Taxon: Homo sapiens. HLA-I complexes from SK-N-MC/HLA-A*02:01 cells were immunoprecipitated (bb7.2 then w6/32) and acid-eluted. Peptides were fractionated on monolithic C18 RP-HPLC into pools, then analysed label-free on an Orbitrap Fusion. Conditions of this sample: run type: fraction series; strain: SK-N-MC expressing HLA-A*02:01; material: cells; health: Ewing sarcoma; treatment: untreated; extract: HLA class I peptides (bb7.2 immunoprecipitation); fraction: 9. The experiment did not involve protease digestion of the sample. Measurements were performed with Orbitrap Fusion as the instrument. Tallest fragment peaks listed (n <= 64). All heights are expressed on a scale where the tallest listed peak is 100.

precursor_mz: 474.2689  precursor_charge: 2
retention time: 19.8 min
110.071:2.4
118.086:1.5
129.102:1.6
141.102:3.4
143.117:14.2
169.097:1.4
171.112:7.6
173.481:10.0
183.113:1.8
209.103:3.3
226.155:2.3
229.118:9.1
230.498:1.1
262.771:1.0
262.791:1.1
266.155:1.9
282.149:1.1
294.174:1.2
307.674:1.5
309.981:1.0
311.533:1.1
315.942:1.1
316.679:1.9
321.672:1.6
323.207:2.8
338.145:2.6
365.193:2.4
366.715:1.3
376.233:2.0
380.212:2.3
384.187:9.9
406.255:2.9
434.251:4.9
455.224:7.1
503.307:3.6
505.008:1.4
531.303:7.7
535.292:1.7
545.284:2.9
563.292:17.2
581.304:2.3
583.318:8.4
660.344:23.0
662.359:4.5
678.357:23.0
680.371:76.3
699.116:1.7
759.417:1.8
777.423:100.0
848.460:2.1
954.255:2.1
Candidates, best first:
  VAPPKAHEV	99%
Elemental formula: C43H70N12O12 | Calculated monoisotopic mass: 946.5236 Da | Error: -0.4 ppm | Intensity explained: 81% | Neutral mass: 946.523 Da
Fragment annotation: {"imm. H": 110.071, "y1": 118.086, "internal-AP-CO": 141.102, "a2": 143.117, "internal-AP": 169.097, "b2": 171.112, "internal-AH": 209.103, "internal-PK": 226.155, "y2-H2O": 229.118, "internal-PPK": 323.207, "internal-AHE": 338.145, "y7-H2O++": 380.212, "y3": 384.187, "internal-PKAH": 434.251, "y4": 455.224, "internal-PPKAH": 531.303, "internal-PKAHE": 563.292, "y5": 583.318, "internal-PPKAHE": 660.344, "y6-H2O": 662.359, "y6": 680.371, "y7-H2O": 759.417, "y7": 777.423, "y8": 848.460}